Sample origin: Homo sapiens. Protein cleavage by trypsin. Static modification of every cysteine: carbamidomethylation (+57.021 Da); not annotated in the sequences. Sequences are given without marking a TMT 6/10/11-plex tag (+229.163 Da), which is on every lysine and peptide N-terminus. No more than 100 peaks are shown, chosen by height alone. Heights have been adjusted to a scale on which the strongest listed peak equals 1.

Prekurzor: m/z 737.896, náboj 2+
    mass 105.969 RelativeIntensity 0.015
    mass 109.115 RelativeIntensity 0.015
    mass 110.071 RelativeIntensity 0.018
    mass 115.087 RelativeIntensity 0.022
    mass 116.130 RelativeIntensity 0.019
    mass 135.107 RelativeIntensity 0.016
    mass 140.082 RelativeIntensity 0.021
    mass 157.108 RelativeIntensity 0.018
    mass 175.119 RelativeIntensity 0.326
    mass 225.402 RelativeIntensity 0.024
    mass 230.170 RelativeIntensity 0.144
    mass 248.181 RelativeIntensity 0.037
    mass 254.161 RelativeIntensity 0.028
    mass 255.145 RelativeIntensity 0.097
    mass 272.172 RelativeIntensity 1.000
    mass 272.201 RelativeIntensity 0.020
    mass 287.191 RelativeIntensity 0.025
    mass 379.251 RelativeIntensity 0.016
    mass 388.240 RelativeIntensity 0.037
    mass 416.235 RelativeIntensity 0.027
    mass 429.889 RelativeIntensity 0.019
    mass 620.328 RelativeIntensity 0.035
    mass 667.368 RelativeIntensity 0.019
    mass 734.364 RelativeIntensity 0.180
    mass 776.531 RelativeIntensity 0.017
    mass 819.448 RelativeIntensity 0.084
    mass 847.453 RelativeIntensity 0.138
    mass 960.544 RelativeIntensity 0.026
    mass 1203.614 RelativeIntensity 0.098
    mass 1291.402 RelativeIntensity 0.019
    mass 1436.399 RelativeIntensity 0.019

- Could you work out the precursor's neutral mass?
  That works out to 1473.777 Da: (m/z − 1.00728) × 2.

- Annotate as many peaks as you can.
  272.172: y2, 175.119: y1, 734.364: b5, 230.170: whole tag, 847.453: b6, 1203.614: b10, 255.145: y2-NH3, 388.240: a2, 620.328: b4, 254.161: y2-H2O, 416.235: b2, 960.544: b7, 287.191: b1, 157.108: y1-H2O

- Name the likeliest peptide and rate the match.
  GEFGNLIAGDPR (very strong)

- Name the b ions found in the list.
  b1, b2, b4, b5, b6, b7 and b10.

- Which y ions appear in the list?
  y1 and y2.